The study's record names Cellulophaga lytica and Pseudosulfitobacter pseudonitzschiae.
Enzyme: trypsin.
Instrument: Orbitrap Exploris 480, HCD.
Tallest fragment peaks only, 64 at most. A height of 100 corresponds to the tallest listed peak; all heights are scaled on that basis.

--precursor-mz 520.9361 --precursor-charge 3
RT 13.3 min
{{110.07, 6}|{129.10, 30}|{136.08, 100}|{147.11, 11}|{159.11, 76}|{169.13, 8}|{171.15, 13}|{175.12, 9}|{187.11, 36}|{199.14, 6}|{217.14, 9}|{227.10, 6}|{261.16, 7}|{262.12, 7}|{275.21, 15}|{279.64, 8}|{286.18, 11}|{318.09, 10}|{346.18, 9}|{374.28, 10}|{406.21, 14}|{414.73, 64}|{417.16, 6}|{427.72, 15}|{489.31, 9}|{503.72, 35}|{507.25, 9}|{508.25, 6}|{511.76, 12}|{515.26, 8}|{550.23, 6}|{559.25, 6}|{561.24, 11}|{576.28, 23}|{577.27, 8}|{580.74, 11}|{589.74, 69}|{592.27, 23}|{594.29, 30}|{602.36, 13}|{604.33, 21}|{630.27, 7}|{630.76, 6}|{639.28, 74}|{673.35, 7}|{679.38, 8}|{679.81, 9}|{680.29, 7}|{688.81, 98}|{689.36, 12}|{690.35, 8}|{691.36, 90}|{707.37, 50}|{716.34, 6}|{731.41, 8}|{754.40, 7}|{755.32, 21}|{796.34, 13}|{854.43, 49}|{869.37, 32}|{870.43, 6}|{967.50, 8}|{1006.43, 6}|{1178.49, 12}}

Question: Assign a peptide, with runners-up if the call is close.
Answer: KYNTSLYSDDVKK
Reliability: firm
Other candidates: none

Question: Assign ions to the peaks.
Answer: {"y1": 147.11, "y2": 275.21, "y3": 374.28, "y5": 604.33, "y6": 691.36, "y6 2+": 346.18, "y7": 854.43, "y7 2+": 427.72, "y8": 967.50, "b3": 406.21, "b4": 507.25, "b5": 594.29, "b6": 707.37, "b7": 870.43, "y1-H2O": 129.10, "y6-H2O": 673.35, "b5-H2O": 576.28, "b6-H2O": 689.36, "parent-NH3 3+": 515.26, "int(SDD)": 318.09, "int(SDDV)": 417.16, "immonium Y": 136.08}
Likely also present: SVVVGDHNYGEGSSR [z=3] - y1 175.12, b2 187.11, b3 286.18, y6 592.27, y8 869.37, y9 1006.43, y11 1178.49